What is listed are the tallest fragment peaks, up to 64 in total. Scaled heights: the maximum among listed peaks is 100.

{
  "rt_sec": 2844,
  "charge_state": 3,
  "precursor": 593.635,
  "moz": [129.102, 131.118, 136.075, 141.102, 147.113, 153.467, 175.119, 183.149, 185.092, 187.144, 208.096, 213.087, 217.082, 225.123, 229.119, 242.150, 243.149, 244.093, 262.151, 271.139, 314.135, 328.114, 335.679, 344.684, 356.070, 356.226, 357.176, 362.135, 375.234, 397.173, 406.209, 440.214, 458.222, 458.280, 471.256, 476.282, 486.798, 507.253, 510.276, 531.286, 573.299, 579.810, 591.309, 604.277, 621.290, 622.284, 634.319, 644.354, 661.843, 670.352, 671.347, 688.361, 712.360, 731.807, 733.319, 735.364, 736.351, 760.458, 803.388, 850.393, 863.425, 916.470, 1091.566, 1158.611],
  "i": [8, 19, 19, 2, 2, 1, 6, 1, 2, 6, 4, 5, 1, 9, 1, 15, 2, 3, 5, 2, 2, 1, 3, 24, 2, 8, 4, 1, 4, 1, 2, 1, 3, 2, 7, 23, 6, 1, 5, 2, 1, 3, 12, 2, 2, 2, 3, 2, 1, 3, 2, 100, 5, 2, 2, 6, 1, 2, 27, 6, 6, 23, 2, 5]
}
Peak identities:
175.119	y1 +R
262.151	y2 +S
375.234	y3 +I
476.282	y4 +T
591.309	y5 +D
688.361	y6 +P
344.684	y6(2+)
803.388	y7 +D
916.470	y8 +L
1158.611	y9 +K[GG]
579.810	y9(2+)
242.150	b2 +LQ
357.176	b3 +D
458.222	b4 +T
621.290	b5 +Y
863.425	b6 +K[GG]
573.299	y5-18
670.352	y6-18
335.679	y6-18(2+)
225.123	b2-17
440.214	b4-18
185.092	internal-DP-28
213.087	internal-DP
217.082	internal-DT
229.119	internal-LD
244.093	internal-QD
314.135	internal-PDT
328.114	internal-DPD
356.226	internal-K[GG]L
406.209	internal-YK[GG]
471.256	internal-K[GG]LD
507.253	internal-TYK[GG]
622.284	internal-DTYK[GG]
634.319	internal-YK[GG]LD
136.075	imm Y
Proposed peptides:
* LQDTYK[GG]LDPDTISR [very strong]
Molecular formula: C76H123N21O28; Bonds covered: 12 of 13; Species: Mus musculus; Observed mass: 1777.883 Da; Order not fixed by the main ion series: L1-Q2

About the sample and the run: The sample material stems from Mus musculus. Sample conditions: material: macrophages; treatment: interleukin-4; extract: K-ε-GG ubiquitin remnant peptide enrichment. The protease here was trypsin. MS2 spectra: HCD, acquired on Q Exactive.